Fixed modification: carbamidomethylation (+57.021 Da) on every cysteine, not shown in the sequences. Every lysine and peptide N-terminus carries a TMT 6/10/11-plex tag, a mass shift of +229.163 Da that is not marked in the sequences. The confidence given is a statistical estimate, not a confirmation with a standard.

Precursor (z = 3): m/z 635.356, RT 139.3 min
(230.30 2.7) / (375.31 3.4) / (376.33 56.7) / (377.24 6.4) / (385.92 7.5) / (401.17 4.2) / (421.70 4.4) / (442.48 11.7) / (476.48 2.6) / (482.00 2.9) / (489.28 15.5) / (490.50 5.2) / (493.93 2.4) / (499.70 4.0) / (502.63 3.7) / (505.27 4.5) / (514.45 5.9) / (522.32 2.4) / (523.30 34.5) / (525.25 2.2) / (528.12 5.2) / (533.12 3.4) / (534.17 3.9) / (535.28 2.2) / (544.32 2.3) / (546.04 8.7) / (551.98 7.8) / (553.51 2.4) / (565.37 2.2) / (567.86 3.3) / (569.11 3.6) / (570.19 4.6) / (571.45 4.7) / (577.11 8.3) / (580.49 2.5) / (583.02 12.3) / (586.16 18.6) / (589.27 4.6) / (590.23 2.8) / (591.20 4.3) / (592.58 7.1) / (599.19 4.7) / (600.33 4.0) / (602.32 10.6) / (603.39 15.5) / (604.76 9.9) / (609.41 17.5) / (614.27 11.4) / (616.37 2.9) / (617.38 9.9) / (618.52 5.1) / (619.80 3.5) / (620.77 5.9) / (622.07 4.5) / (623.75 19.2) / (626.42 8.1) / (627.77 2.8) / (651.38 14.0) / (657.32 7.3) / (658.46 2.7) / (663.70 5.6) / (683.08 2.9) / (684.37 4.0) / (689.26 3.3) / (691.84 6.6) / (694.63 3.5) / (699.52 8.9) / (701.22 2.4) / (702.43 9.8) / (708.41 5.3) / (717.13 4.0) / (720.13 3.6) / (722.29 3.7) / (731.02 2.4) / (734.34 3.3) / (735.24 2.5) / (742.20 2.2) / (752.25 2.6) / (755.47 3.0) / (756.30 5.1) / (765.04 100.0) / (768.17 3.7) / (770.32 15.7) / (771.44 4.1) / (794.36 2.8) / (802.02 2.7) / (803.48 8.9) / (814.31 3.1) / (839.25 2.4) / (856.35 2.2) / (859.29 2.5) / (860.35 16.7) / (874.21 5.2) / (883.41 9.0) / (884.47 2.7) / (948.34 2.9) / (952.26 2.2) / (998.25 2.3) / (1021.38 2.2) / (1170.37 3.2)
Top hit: AENLLLDGDMNIK
Match confidence: 99%
PTMs: only the fixed ones; Elemental formula: C77[13C]8H144N18[15N]2O26S; Monoisotopic mass: 1903.0490 Da; Intensity explained: 40%; Backbone bonds with an ion: 8 of 12; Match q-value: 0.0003; Protein: Serine/threonine-protein kinase MARK1 (MARK1, Q9P0L2); Protein positions: 185-197; Protein's organism: Homo sapiens; Neutral mass: 1903.046 Da; Order taken from the database: A1-N3, D7-D9
Ions assigned:
m/z 376.33: y1
m/z 377.24: y1+i
m/z 442.48: b6^2
m/z 489.28: y2
m/z 544.32: b3
m/z 586.16: b9^2 or y3-NH3
m/z 603.39: y3
m/z 651.38: b10^2
m/z 657.32: b4
m/z 658.46: b4+i
m/z 699.52: b11-H2O^2
m/z 734.34: y4
m/z 765.04: b12^2
m/z 770.32: b5
m/z 771.44: b5+i
m/z 883.41: b6
m/z 884.47: b6+i
m/z 1021.38: y7

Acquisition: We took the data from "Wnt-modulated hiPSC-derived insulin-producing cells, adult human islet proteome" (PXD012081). Sample source (organism): Homo sapiens. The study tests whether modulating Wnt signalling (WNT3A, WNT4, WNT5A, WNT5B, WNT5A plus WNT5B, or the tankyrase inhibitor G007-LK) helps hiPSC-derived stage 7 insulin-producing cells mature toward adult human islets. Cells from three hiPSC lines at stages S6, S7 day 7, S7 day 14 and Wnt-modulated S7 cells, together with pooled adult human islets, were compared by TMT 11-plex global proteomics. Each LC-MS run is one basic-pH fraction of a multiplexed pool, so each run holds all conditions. The sample: run type: fraction series; material: hiPSC-derived pancreatic endocrine cells and adult pancreatic islets (mixed in TMT pool); extract: basic pH reversed-phase peptide fraction. For digestion, trypsin was used. The instrument in this experiment was Orbitrap Fusion; ions were fragmented by CID. Fragment m/z values are accurate only to about 0.5.